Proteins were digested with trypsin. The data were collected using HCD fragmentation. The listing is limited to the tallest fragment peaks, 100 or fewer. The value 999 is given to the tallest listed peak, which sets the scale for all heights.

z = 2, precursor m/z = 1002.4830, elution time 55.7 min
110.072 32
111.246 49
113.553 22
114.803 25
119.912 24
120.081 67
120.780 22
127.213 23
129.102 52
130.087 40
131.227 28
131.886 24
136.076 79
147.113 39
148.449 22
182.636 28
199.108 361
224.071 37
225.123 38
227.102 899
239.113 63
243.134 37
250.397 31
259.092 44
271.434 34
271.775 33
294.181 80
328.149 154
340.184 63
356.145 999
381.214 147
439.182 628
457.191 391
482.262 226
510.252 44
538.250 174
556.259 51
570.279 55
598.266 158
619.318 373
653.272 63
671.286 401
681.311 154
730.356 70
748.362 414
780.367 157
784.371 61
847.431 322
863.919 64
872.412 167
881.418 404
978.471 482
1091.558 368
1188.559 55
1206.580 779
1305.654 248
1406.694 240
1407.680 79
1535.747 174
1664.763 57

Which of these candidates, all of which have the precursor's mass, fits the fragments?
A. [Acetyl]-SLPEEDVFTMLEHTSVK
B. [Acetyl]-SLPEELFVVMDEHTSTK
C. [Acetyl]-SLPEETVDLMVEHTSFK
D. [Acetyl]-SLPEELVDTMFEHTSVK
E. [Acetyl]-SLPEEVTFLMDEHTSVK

Result: C, [Acetyl]-SLPEETVDLMVEHTSFK. Totals of matched b and y ions: 8 for A, 8 for B, 18 for C, 10 for D and 9 for E.

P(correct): 0.99
Ions assigned:
110.072 imm. H
120.081 imm. F
129.102 y1-H2O
130.087 y1-NH3
147.113 y1
199.108 internal PE-CO
225.123 b2-H2O
227.102 internal PE
239.113 internal HT
243.134 b2
259.092 internal EE
294.181 y2
340.184 b3
356.145 internal PEE
381.214 y3
457.191 internal PEET
482.262 y4
556.259 internal PEETV
570.279 a5
598.266 b5
619.318 y5
671.286 internal PEETVD
681.311 b6-H2O
730.356 y6-H2O
748.362 y6
780.367 b7-H2O
847.431 y7
872.412 y15-H2O++
881.418 y15++
978.471 y8
1091.558 y9
1188.559 y10-H2O
1206.580 y10
1305.654 y11
1406.694 y12
1535.747 y13
1664.763 y14